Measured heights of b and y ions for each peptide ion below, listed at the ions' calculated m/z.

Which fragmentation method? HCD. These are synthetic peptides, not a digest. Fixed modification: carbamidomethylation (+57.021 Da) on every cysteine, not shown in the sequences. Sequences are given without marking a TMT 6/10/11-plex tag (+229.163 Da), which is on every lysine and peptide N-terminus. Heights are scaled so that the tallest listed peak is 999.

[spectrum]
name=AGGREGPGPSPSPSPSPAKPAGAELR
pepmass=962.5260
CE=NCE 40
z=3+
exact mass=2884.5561
         m/z       Height          Ion
======================================
     175.119          659          y1+
     286.179           50         b4++
     288.203          929          y2+
     301.207          140          b1+
     350.701           60         b5++
     358.229           80          b2+
     379.211           40         b6++
     415.250           40          b3+
     456.248          120         b8++
     488.283           70          y4+
     504.775           60         b9++
     535.830           60         y8++
     545.304          130          y5+
     548.291          220        b10++
     571.351          180          b4+
     596.817           70        b11++
     616.341           80          y6+
     619.875          589        y10++
     640.333          400        b12++
     663.391           50        y11++
     688.860           50        b13++
     700.394          160          b5+
     711.917          440        y12++
     713.394          999          y7+
     732.376          350        b14++
     755.433          130        y13++
     757.415          120          b6+
     803.959          310        y14++
     824.418          140        b16++
     854.468           40          b7+
     896.002          100        y16++
     908.463           50        b18++
     911.490          130          b8+
     939.518           40        y17++
    1008.542           90          b9+
    1065.081           80        y20++
    1070.652           90          y8+
    1087.092          250        b19++
    1093.592           90        y21++
    1095.574          230         b10+
    1135.618           80        b20++
    1141.689          100          y9+
    1192.627           50         b11+
    1238.742          539         y10+
    1279.659          190         b12+
    1293.185           70        y25++
    1299.688          130        b24++
    1325.774          190         y11+
    1422.827          410         y12+
    1463.744           70         b14+
    1509.859          120         y13+
    1606.911          220         y14+
    1647.829           40         b16+
    1693.943           40         y15+
    1790.996           70         y16+

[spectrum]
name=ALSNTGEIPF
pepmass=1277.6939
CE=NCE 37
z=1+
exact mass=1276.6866
         m/z       Height          Ion
======================================
     263.139           90          y2+
     301.207          440          b1+
     414.291          330          b2+
     501.323          230          b3+
     615.366          290          b4+
     716.414          190          b5+
     773.435          440          b6+
     902.478          999          b7+
    1015.562           90          b8+

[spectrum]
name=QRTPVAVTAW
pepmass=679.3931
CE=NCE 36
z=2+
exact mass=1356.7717
         m/z       Height          Ion
======================================
     205.097          619          y1+
     276.134          300          y2+
     358.229           40          b1+
     377.182           30          y3+
     406.253          240         b5++
     441.772          869         b6++
     491.306          649         b7++
     514.330           90          b2+
     541.830          999         b8++
     577.348          390         b9++
     615.378           40          b3+
     743.409           10          y7+
     811.499          130          b5+
     882.536          519          b6+
     981.604          290          b7+
    1000.557           40          y9+
    1082.652          170          b8+
    1153.689          130          b9+

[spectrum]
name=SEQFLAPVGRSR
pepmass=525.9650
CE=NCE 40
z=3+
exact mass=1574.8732
         m/z       Height          Ion
======================================
     175.119          200          y1+
     238.140           10         y4++
     262.151           50          y2+
     317.202           70          b1+
     336.201          370         y6++
     371.720          100         y7++
     418.252           60          y3+
     428.262           40         y8++
     446.245          260          b2+
     475.274           50          y4+
     501.796           30         y9++
     565.825           50        y10++
     574.303          999          b3+
     657.872           10        b10++
     671.395          380          y6+
     701.388           50        b11++
     721.372          759          b4+
     742.432          140          y7+
     834.456          190          b5+
     855.516           40          y8+
     905.493           80          b6+
    1002.584           20          y9+
    1259.686           10         y11+

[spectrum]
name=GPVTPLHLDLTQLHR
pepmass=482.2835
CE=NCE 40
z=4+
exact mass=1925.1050
         m/z       Height          Ion
======================================
     156.593           90         y2++
     175.119          769          y1+
     287.192          999          b1+
     312.178          370          y2+
     384.244          160          b2+
     425.262          420          y3+
     466.282          240         b7++
     483.313          939          b3+
     522.824           50         b8++
     553.320          260          y4+
     566.815           90         y9++
     580.337          509         b9++
     584.361          579          b4+
     654.368          170          y5+
     751.432           30        b12++
     767.452          220          y6+
     794.497          549          b6+
     882.479          300          y7+
     995.563          260          y8+
    1132.622           40          y9+

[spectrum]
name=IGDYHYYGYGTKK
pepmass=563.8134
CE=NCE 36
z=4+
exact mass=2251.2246
         m/z       Height          Ion
======================================
     343.254           30          b1+
     367.270           20         y2++
     376.276           60          y1+
     400.276           20          b2+
     408.216          480         b5++
     417.794           20         y3++
     446.305          150         y4++
     489.748          110         b6++
     515.303          789          b3+
     525.629           60        y9+++
     527.837          140         y5++
     556.347          739         y6++
     571.279           20         b7++
     579.984           60       y10+++
     599.790           30         b8++
     637.879          999         y7++
     678.366          829          b4+
     719.411          679         y8++
     787.940           20         y9++
     815.425          160          b5+
     891.603           20          y4+
     978.488           10          b6+
    1111.688           10          y6+

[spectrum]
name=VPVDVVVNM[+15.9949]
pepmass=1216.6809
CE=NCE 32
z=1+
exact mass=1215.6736
         m/z       Height          Ion
======================================
     166.053           10          y1+
     280.096           60          y2+
     329.239          759          b1+
     379.165           30          y3+
     426.291           40          b2+
     478.233           20          y4+
     525.360          140          b3+
     640.387          999          b4+
     739.455          689          b5+
     838.524          799          b6+
     888.450           70          y8+
     937.592          490          b7+
    1051.635          180          b8+

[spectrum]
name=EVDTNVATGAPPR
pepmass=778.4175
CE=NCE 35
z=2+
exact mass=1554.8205
         m/z       Height          Ion
======================================
     175.119          150          y1+
     272.172           60          y2+
     359.213          679          b1+
     369.224          450          y3+
     440.262           70          y4+
     458.281          230          b2+
     497.283          120          y5+
     549.781          110        y11++
     573.308          849          b3+
     598.331          100          y6+
     669.368          190          y7+
     674.356          110          b4+
     768.436          110          y8+
     788.399          460          b5+
     882.479          150          y9+
     887.467          310          b6+
     958.504          250          b7+
     983.527          999         y10+
    1059.552          100          b8+
    1098.554          490         y11+
    1116.573          250          b9+
    1187.611          509         b10+
    1197.622          480         y12+
    1284.663           20         b11+

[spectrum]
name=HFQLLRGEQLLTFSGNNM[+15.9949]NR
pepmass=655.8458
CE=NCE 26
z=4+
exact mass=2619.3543
         m/z       Height          Ion
======================================
     175.119           20          y1+
     289.162           39          y2+
     321.682           20         b3++
     332.645           20         y5++
     361.156           39         y6++
     404.672          118         y7++
     436.197           39          y3+
     446.921          176        b9+++
     478.206          118         y8++
     484.616          196       b10+++
     522.310           59       b11+++
     528.730           39         y9++
     550.240           59          y4+
     555.993          274       b12+++
     605.848           20         b8++
     634.026           39       b14+++
     664.283           98          y5+
     669.878          509         b9++
     721.305          313          y6+
     726.420          999        b10++
     782.962          588        b11++
     808.337          431          y7+
     833.486          470        b12++
     907.020           59        b13++
     950.536           39        b14++
     955.405          137          y8+
     979.047           20        b15++
    1056.453          157          y9+

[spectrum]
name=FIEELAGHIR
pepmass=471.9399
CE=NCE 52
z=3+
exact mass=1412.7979
         m/z       Height          Ion
======================================
     175.119          330          y1+
     213.135           90         y3++
     241.645           30         y4++
     277.164           10         y5++
     288.203          170          y2+
     377.239          999          b1+
     425.262           40          y3+
     482.283          140          y4+
     490.323          440          b2+
     553.320          170          y5+
     619.365          350          b3+
     666.405           20          y6+
     748.408           80          b4+